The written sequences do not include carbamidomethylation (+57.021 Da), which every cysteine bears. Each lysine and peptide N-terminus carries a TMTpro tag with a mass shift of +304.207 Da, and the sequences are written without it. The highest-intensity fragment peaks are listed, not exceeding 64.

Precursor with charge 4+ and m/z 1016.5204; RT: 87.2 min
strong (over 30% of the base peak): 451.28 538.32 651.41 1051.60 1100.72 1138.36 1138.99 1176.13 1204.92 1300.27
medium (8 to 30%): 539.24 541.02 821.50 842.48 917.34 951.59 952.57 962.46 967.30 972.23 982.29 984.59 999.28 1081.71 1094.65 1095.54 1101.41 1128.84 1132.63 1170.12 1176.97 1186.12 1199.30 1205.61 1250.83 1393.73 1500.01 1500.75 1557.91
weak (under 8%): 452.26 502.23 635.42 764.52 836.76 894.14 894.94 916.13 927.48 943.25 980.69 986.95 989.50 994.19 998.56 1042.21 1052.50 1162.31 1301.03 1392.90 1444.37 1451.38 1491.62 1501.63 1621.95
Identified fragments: 451.28: y1 | 452.26: y1+i | 538.32: y2 | 539.24: y2+i | 651.41: y3 | 764.52: y4 | 821.50: y5 | 894.14: b11²⁺ | 951.59: b12²⁺ | 980.69: y21³⁺ | 1051.60: b14²⁺ | 1081.71: y17²⁺ | 1138.36: y25³⁺ | 1138.99: y18²⁺ | 1186.12: b17²⁺ | 1250.83: b18²⁺ | 1300.27: b19²⁺ | 1500.01: b22²⁺ | 1557.91: b23²⁺ | 1621.95: b24²⁺
Possible peptides:
1. SSGDGTEWDKDDLSPTAEVWDVDQGLISK 99%
Elemental formula: C159[13C]21H279N37[15N]6O62 | Calculated monoisotopic mass: 4062.0527 Da | Precursor error: -0.1 ppm | Explained intensity: 41% | Cleavages seen: 15 of 28 | Source protein: Striatin-3 (STRN3, Q13033) | Taxon: Homo sapiens | Measured neutral mass: 4062.052 Da | Order not shown by the fragments: S1-D4, G5-W8, D9-D11, L13-S14, P15-A17, W20-V22

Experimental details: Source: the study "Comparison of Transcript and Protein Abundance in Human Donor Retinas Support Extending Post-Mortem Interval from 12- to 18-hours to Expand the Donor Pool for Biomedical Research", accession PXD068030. Sample species: Homo sapiens. Experimental condition: material: retina (macular punch inferior to fovea); mixed in multiplex: post-mortem interval 12 h and 18 h, 7 donors; fraction: high pH fraction 25% acetonitrile. Protein digestion was performed with trypsin. Peptides were fragmented with CID and the spectra were recorded on Orbitrap Eclipse. Fragments were measured at unit resolution, so match them within 0.5 m/z.